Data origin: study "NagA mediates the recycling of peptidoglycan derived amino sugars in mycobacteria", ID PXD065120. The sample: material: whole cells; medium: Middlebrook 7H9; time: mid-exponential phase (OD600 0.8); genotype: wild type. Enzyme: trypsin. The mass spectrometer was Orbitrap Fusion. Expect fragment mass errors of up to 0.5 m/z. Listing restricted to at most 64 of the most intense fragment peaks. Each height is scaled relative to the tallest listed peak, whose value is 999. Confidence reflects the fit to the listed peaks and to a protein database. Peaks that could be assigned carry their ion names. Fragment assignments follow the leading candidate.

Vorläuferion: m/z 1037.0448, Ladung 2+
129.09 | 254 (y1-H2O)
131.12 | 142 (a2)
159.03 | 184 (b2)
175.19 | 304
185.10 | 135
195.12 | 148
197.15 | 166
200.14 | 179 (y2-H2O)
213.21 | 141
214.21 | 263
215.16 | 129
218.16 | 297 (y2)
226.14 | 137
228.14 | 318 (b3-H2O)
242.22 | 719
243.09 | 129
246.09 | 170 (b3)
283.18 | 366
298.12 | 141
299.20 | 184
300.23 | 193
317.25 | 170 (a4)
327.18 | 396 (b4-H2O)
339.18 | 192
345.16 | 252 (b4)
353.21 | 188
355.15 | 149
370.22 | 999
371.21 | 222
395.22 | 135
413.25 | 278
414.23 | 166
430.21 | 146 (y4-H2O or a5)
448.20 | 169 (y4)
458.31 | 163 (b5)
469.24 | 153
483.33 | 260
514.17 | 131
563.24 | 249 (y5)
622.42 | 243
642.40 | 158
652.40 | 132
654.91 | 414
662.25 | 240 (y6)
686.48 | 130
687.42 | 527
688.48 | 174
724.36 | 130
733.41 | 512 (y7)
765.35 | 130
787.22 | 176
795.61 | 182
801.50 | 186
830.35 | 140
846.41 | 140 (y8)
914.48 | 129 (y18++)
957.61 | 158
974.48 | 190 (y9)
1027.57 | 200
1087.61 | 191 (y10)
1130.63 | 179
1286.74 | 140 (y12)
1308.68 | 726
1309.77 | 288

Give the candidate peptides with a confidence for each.
TGSVIGSNAAQIQIAVDTEAK (99%)

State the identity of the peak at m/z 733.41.
m/z 733.41 corresponds to y7, i.e. the last 7 residues (AVDTEAK), charge 1+.

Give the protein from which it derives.
N-acetyl-gamma-glutamyl-phosphate reductase (argC, I7GAG8), residues 281 to 301.